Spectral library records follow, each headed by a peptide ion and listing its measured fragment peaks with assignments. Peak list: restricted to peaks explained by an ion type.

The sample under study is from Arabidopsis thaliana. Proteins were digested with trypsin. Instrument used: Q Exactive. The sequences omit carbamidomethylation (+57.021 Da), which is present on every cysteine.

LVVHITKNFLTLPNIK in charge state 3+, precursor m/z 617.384
454.271(12) y4-NH3; 471.301(100) y4
518.306(7) b9-NH3^2+; 526.820(12) b9^2+
546.668(14) y14^3+; 562.378(18) b5
584.378(26) y5; 594.363(8) y10^2+
624.881(8) b11-H2O^2+; 663.428(7) b6
685.429(93) y6; 701.430(17) y12^2+
761.453(11) y13-NH3^2+; 769.960(28) y13^2+
798.512(49) y7; 810.494(6) y14-H2O^2+
819.496(25) y14^2+; 887.545(8) b8-H2O
945.584(30) y8; 1052.632(11) b9
1059.620(19) y9; 1288.764(28) y11
Est. probability: 0.99

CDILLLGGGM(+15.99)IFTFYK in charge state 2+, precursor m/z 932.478
389.149(74) b3; 558.295(16) y4
587.320(15) a5; 615.316(25) b5
705.362(19) y5; 818.447(4) y6
1015.525(16) y9-CH4SO; 1072.551(78) y10-CH4SO
1079.530(17) y9; 1136.550(100) y10
1185.636(59) y11-CH4SO; 1249.635(84) y11
1362.713(52) y12; 1411.799(19) y13-CH4SO
1475.800(15) y13
Est. probability: 0.99

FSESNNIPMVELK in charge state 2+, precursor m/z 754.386
389.246(10) y3; 457.214(14) int PMVE
488.315(6) y4; 619.348(4) y5
662.247(3) b6-NH3; 679.274(4) b6
716.408(100) y6; 792.353(3) b7
829.497(11) y7; 943.528(7) y8
1057.572(10) y9; 1144.608(19) y10
Est. probability: 0.90

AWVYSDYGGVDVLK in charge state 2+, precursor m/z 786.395
357.196(14) b3; 474.292(8) y4
630.388(5) y6; 687.408(14) y7
850.473(20) y8; 965.499(17) y9
1052.532(51) y10; 1215.595(100) y11
1314.665(57) y12
Est. probability: 0.99